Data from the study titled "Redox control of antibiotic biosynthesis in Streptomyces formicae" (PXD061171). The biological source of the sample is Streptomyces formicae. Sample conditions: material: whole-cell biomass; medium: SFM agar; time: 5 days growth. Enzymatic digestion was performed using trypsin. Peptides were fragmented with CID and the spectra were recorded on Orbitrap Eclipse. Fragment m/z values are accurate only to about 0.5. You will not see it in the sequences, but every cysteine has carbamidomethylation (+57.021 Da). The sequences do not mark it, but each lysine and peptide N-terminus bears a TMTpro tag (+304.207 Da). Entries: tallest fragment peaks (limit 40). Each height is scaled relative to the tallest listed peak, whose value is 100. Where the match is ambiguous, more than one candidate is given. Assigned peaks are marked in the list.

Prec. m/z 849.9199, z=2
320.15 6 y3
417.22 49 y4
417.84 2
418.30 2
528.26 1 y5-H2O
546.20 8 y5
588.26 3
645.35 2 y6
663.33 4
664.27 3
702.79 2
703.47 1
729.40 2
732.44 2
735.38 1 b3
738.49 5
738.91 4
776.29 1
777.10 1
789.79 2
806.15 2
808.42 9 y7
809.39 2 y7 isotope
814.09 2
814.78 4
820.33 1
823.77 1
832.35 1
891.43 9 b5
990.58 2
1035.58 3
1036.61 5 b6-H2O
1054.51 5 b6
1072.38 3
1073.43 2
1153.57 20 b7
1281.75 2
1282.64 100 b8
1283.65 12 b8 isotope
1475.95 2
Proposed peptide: DEWGVYVEPPGF (confidence 99%)
Mods: only the fixed ones
Mass error: -0.5 ppm
Cleavages seen: 6 of 11
Precursor neutral mass: 1697.825 Da